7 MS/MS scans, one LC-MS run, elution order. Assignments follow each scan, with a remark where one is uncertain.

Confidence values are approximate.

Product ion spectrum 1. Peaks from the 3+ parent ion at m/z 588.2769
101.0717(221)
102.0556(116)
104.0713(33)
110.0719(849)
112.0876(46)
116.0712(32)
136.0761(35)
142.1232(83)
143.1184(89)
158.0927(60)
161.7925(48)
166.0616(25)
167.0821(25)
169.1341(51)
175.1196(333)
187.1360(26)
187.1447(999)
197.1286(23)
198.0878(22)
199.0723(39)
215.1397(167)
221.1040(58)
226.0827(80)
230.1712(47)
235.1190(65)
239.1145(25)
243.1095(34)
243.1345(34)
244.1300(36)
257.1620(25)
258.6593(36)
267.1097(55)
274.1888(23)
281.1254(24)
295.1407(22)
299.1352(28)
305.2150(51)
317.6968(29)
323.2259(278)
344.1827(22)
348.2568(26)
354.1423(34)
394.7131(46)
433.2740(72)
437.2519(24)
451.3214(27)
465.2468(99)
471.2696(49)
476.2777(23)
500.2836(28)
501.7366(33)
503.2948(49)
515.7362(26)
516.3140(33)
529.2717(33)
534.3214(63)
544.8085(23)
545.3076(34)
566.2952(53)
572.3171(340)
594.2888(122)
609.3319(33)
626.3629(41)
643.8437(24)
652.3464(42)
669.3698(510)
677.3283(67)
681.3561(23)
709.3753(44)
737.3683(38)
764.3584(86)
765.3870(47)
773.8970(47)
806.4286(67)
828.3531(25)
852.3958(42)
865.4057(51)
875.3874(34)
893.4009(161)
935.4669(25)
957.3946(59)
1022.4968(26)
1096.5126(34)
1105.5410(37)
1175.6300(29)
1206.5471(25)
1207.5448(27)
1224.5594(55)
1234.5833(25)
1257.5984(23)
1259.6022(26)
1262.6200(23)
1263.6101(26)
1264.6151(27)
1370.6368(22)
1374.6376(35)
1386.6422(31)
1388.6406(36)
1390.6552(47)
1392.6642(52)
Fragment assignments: 175.1196: y1+, 274.1888: y2+, 503.2948: y4+, 572.3171: y5+, 669.3698: y6+, 806.4286: y7+, 935.4669: y8+, 1022.4968: y9+, 465.2468: b1+, 594.2888: b2+, 828.3531: b4+, 957.3946: b5+, 158.0927: y1-NH3+, 257.1620: y2-NH3+, 652.3464: y6-NH3+, 394.7131: y7-H2O++, 1105.5410: y10-CH4SO+, 1234.5833: y11-CH4SO+, 677.3283: b3-CH4SO+, 764.3584: b4-CH4SO+, 893.4009: b5-CH4SO+, 437.2519: a1+, 566.2952: a2+, 281.1254: int. S[Dehydrated]QT-H2O, 295.1407: int. PS[Dehydrated]Q, 299.1352: int. S[Dehydrated]QT, 354.1423: int. SEH, 101.0717: imm. Q, 102.0556: imm. E, 110.0719: imm. H, 112.0876: imm. R-NH3, 305.2150: whole tag
Peptide call: [TMTpro]-C[Carbamidomethyl]EM[Oxidation]SEHPS[Dehydrated]QTVR
Assignment confidence: high
Modifications: a TMTpro tag on the N-terminus, carbamidomethylation on C1, oxidation on M3 and dehydration on S8
Chemical formula: C65[13C]7H116N20[15N]2O25S2
Precursor error: -0.6 ppm
Share of listed intensity explained: 49%
Source protein: Leucine-rich repeat flightless-interacting protein 1 (LRRFIP1, Q32MZ4)
Neutral mass: 1761.809 Da

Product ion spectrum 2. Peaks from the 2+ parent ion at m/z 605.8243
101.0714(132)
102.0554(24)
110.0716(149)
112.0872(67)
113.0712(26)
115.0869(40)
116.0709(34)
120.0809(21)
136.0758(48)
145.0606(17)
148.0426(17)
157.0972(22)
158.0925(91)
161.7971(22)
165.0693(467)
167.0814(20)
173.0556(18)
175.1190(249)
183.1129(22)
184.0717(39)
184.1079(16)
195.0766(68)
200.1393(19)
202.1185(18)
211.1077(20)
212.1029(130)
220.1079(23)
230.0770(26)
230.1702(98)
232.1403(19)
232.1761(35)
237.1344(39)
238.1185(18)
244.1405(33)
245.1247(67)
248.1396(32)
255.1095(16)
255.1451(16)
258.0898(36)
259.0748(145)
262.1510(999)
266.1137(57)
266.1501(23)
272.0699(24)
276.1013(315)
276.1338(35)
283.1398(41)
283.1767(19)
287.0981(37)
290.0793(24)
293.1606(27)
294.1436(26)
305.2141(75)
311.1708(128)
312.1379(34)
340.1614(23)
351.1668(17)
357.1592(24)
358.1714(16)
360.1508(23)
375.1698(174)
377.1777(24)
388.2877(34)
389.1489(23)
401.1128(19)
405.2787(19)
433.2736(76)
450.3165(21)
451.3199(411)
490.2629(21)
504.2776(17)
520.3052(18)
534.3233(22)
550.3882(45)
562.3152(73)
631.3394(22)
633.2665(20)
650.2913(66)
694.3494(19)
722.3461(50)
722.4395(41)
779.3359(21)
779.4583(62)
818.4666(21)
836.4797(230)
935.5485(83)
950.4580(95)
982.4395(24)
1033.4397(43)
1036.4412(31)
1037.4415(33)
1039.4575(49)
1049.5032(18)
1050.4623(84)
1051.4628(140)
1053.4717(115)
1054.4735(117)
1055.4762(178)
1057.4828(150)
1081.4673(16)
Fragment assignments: 451.3199: y1+, 550.3882: y2+, 722.4395: y4+, 779.4583: y5+, 836.4797: y6+, 935.5485: y7+, 276.1013: b2+, 375.1698: b3+, 818.4666: y6-H2O+, 212.1029: b2-CH4SO+, 258.0898: b2-H2O+, 259.0748: b2-NH3+, 311.1708: b3-CH4SO+, 357.1592: b3-H2O+, 230.0770: int. GGD, 287.0981: int. GGDG, 101.0714: imm. Q, 305.2141: whole tag
Peptide call: M[Oxidation]QVGGDGVK[TMTpro]
Assignment confidence: very high
Modifications: oxidation on M1 and a TMTpro tag on K9
Chemical formula: C44[13C]7H88N12[15N]2O17S
Precursor error: -0.6 ppm
Share of listed intensity explained: 30%
Source protein: Neuroblast differentiation-associated protein AHNAK (AHNAK, Q09666)
Neutral mass: 1209.634 Da

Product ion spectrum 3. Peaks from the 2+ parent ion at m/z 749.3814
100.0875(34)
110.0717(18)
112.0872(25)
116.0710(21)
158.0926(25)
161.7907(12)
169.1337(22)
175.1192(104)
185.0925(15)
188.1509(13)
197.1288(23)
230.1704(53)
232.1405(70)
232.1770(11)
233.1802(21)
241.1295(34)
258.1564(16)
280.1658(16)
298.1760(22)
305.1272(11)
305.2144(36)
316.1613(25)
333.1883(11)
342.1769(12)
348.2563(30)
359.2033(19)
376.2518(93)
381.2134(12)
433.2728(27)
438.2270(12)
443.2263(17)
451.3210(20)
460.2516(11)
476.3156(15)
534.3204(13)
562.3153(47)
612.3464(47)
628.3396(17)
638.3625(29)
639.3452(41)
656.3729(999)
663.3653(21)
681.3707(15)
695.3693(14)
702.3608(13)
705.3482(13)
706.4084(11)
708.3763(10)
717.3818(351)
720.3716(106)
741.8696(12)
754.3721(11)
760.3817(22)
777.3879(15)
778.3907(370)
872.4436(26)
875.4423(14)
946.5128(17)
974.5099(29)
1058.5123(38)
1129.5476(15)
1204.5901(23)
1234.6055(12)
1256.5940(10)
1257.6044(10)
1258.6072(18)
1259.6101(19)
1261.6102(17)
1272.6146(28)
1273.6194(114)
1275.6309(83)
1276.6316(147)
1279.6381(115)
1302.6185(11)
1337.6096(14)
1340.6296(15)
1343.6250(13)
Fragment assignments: 175.1192: y1+, 720.3716: y6+, 376.2518: b1+, 433.2728: b2+, 562.3153: b3+, 663.3653: b4+, 778.3907: b5+, 875.4423: b6+, 974.5099: b7+, 158.0926: y1-NH3+, 258.1564: y2-CH4SO+, 305.1272: y2-NH3+, 359.2033: y3-CH4SO+, 460.2516: y4-CH4SO+, 656.3729: y6-CH4SO+, 702.3608: y6-H2O+, 872.4436: y8-CH4SO+, 1058.5123: y10-CH4SO+, 760.3817: b5-H2O+, 348.2563: a1+, 534.3204: a3+, 946.5128: a7+, 717.3818: precursor-CH4SO++, 280.1658: int. PVT-H2O, 298.1760: int. PVT, 112.0872: imm. R-NH3, 305.2144: whole tag
Peptide call: [TMTpro]-AGETDPVTTM[Oxidation]R
Assignment confidence: very high
Modifications: a TMTpro tag on the N-terminus and oxidation on M10
Chemical formula: C55[13C]7H105N15[15N]2O23S
Precursor error: +1.1 ppm
Share of listed intensity explained: 65%
Source protein: Hydroxyacylglutathione hydrolase, mitochondrial (HAGH, Q16775)
Neutral mass: 1496.748 Da

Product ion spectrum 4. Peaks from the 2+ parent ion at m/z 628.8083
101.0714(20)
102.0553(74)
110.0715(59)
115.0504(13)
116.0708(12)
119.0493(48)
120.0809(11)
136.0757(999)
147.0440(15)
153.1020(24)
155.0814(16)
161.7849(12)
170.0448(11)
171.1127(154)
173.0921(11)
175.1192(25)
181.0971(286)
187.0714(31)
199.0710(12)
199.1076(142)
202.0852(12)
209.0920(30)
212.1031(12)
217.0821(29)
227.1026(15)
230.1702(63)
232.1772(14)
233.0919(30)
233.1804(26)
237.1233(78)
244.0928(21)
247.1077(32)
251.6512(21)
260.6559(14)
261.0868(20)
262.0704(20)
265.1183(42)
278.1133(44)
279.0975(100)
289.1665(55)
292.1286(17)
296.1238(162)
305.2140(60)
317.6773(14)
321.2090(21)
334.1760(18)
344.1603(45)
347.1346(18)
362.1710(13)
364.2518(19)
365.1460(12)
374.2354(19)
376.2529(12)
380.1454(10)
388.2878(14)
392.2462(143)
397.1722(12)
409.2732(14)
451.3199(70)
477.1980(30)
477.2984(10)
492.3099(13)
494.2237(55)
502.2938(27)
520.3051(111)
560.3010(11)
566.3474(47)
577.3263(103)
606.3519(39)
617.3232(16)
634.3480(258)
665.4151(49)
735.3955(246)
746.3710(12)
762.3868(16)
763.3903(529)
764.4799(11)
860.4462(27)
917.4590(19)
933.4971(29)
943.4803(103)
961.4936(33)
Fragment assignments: 296.1238: y2+, 397.1722: y3+, 494.2237: y4+, 392.2462: b1+, 520.3051: b2+, 577.3263: b3+, 634.3480: b4+, 763.3903: b5+, 860.4462: b6+, 961.4936: b7+, 115.0504: y1-H2O+, 278.1133: y2-H2O+, 279.0975: y2-NH3+, 380.1454: y3-NH3+, 477.1980: y4-NH3+, 502.2938: b2-H2O+, 560.3010: b3-NH3+, 617.3232: b4-NH3+, 746.3710: b5-NH3+, 943.4803: b7-H2O+, 364.2518: a1+, 492.3099: a2+, 606.3519: a4+, 735.3955: a5+, 933.4971: a7+, 171.1127: int. PT-CO, 181.0971: int. PT-H2O, 187.0714: int. GE, 199.1076: int. PT, 209.0920: int. EP-H2O, 227.1026: int. EP, 237.1233: int. TY-CO, 244.0928: int. GGE, 247.1077: int. TY-H2O, 265.1183: int. TY, 344.1603: int. PTY-H2O, 362.1710: int. PTY, 101.0714: imm. Q, 102.0553: imm. E, 136.0757: imm. Y, 305.2140: whole tag
Peptide call: [TMTpro]-SQGGEPTYN
Assignment confidence: very high
Modifications: a TMTpro tag on the N-terminus
Chemical formula: C47[13C]7H82N12[15N]2O20
Precursor error: +1.2 ppm
Share of listed intensity explained: 81%
Source protein: Profilin-2 (PFN2, P35080)
Neutral mass: 1255.602 Da

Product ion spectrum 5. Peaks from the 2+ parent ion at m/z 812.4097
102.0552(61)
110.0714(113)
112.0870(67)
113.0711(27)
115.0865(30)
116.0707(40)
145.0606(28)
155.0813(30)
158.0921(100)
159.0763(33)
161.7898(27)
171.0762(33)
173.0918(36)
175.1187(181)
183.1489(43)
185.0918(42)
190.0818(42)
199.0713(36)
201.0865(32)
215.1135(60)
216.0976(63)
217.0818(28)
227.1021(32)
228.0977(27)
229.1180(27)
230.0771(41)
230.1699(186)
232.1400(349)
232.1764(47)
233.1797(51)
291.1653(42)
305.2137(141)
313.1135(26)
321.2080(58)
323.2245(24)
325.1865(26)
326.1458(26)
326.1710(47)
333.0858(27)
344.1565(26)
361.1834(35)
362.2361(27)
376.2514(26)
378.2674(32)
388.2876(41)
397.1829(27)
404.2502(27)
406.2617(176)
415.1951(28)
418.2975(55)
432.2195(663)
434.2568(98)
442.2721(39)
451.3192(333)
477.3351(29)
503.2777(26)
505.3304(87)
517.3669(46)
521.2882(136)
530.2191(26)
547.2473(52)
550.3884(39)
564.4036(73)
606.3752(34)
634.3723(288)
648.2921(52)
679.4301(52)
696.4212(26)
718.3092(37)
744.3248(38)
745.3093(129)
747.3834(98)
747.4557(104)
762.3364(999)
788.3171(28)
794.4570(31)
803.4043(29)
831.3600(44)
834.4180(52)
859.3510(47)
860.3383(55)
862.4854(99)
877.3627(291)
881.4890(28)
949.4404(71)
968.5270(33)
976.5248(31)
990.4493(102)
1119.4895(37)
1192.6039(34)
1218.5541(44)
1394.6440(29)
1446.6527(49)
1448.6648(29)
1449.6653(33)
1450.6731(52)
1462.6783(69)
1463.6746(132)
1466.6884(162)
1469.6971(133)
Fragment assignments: 175.1187: y1+, 232.1400: y2+, 361.1834: y3+, 432.2195: y4+, 547.2473: y5+, 648.2921: y6+, 762.3364: y7+, 877.3627: y8+, 990.4493: y9+, 1119.4895: y10+, 1218.5541: y11+, 406.2617: b1+, 505.3304: b2+, 634.3723: b3+, 747.4557: b4+, 862.4854: b5+, 976.5248: b6+, 1192.6039: b8+, 158.0921: y1-NH3+, 215.1135: y2-NH3+, 344.1565: y3-NH3+, 415.1951: y4-NH3+, 530.2191: y5-NH3+, 744.3248: y7-H2O+, 745.3093: y7-NH3+, 859.3510: y8-H2O+, 860.3383: y8-NH3+, 378.2674: a1+, 477.3351: a2+, 606.3752: a3+, 803.4043: precursor-H2O++, 173.0918: int. AE-CO, 199.0713: int. TD-H2O, 201.0865: int. AE, 216.0976: int. NT, 217.0818: int. TD, 229.1180: int. VE, 230.0771: int. N[Deamidated]N, 102.0552: imm. E, 112.0870: imm. R-NH3, 305.2137: whole tag
Peptide call: [TMTpro]-TVEIN[Deamidated]NTDAEGR
Assignment confidence: very high
Modifications: a TMTpro tag on the N-terminus and deamidation on N5
Chemical formula: C60[13C]7H111N17[15N]2O27
Precursor error: -1.5 ppm
Share of listed intensity explained: 59%
Source protein: Probable aminopeptidase NPEPL1 (NPEPL1, Q8NDH3)
Neutral mass: 1622.805 Da

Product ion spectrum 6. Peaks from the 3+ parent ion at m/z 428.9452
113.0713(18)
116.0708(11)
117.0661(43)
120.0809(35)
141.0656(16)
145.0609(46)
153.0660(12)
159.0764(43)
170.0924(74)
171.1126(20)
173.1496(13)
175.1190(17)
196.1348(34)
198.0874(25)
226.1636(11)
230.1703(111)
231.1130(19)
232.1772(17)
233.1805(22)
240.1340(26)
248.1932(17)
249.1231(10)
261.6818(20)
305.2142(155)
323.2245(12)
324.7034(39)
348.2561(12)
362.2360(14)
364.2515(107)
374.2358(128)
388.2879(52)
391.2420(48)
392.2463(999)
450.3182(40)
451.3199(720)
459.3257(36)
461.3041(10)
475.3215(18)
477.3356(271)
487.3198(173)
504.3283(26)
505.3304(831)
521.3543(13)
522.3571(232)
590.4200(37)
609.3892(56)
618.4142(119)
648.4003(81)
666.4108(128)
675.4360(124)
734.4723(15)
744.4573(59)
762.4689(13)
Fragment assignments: 451.3199: y1+, 226.1636: y1++, 522.3571: y2+, 261.6818: y2++, 609.3892: y3+, 666.4108: y4+, 505.3304: b2+, 618.4142: b3+, 675.4360: b4+, 762.4689: b5+, 648.4003: y4-H2O+, 324.7034: y4-H2O++, 487.3198: b2-H2O+, 744.4573: b5-H2O+, 477.3356: a2+, 590.4200: a3+, 734.4723: a5+, 117.0661: int. GS-CO, 141.0656: int. SA-H2O, 145.0609: int. GS, 159.0764: int. SA, 171.1126: int. IG, 305.2142: whole tag
Peptide call: [TMTpro]-ISIGSAK[TMTpro] picked at isotope +1
Assignment confidence: moderate
Neutral mass: 1283.814 Da (M+1 peak)

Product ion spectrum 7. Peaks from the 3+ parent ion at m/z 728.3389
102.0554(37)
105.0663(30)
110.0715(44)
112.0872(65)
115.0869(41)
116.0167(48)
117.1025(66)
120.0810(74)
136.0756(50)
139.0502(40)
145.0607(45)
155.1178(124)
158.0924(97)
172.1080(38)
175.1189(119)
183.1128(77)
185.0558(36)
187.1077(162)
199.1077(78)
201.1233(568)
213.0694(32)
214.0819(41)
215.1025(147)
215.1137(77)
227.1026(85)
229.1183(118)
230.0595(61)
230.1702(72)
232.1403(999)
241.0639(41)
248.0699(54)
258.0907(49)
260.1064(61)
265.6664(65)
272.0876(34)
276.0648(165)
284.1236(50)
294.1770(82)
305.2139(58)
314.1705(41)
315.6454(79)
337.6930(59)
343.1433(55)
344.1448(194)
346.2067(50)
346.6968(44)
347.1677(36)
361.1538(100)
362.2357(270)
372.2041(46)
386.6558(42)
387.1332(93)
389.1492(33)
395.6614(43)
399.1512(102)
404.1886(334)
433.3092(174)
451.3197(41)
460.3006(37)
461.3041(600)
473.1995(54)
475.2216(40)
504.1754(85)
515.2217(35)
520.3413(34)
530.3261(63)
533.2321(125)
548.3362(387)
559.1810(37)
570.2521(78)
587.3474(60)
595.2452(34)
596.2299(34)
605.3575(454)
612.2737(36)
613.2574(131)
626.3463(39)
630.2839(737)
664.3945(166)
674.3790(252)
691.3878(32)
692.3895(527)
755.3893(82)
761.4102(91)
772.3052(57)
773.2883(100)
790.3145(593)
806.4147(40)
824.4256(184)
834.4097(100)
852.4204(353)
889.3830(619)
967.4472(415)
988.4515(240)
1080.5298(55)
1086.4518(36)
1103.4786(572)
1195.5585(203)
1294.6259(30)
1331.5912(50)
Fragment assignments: 175.1189: y1+, 232.1403: y2+, 347.1677: y3+, 404.1886: y4+, 533.2321: y5+, 630.2839: y6+, 315.6454: y6++, 790.3145: y7+, 395.6614: y7++, 889.3830: y8+, 988.4515: y9+, 1103.4786: y10+, 1331.5912: y12+, 362.2357: b1+, 461.3041: b2+, 548.3362: b3+, 605.3575: b4+, 692.3895: b5+, 852.4204: b6+, 967.4472: b7+, 1080.5298: b8+, 1195.5585: b9+, 1294.6259: b10+, 158.0924: y1-NH3+, 215.1137: y2-NH3+, 515.2217: y5-H2O+, 612.2737: y6-H2O+, 613.2574: y6-NH3+, 772.3052: y7-H2O+, 773.2883: y7-NH3+, 386.6558: y7-H2O++, 1086.4518: y10-NH3+, 530.3261: b3-H2O+, 587.3474: b4-H2O+, 674.3790: b5-H2O+, 834.4097: b6-H2O+, 433.3092: a2+, 520.3413: a3+, 664.3945: a5+, 824.4256: a6+, 145.0607: int. SG, 187.1077: int. VS, 199.1077: int. PE-CO, 201.1233: int. N[Deamidated]I-CO, 215.1025: int. DV, 227.1026: int. PE, 229.1183: int. N[Deamidated]I, 230.0595: int. SC[Carbamidomethyl]-H2O, 248.0699: int. SC[Carbamidomethyl], 258.0907: int. C[Carbamidomethyl]P, 260.1064: int. VC[Carbamidomethyl], 276.0648: int. C[Carbamidomethyl]N[Deamidated], 284.1236: int. PEG, 314.1705: int. DVV, 344.1448: int. N[Deamidated]ID, 387.1332: int. C[Carbamidomethyl]PE, 389.1492: int. C[Carbamidomethyl]N[Deamidated]I, 399.1512: int. PEGD, 504.1754: int. C[Carbamidomethyl]N[Deamidated]ID, 102.0554: imm. E, 112.0872: imm. R-NH3, 305.2139: whole tag
Peptide call: [TMTpro]-GVSGSC[Carbamidomethyl]N[Deamidated]IDVVC[Carbamidomethyl]PEGDGR
Assignment confidence: very high
Modifications: a TMTpro tag on the N-terminus, carbamidomethylation on C6, deamidation on N7 and carbamidomethylation on C12
Chemical formula: C81[13C]7H144N24[15N]2O34S2
Precursor error: -0.3 ppm
Share of listed intensity explained: 85%
Source protein: Protease 1 (P15636)
Neutral mass: 2181.995 Da

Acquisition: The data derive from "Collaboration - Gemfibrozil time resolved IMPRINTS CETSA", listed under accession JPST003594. Sampled organism(s): Homo sapiens. PC3 cells treated with gemfibrozil or DMSO, heat-challenged at several temperatures, soluble proteins digested, TMT16 labelled and pooled per temperature, fractionated offline, analysed on a Q Exactive. Recorded for this sample: strain: PC3; fraction: 18. The protease here was trypsin. The measurements used Q Exactive as the mass spectrometer and HCD for fragmentation.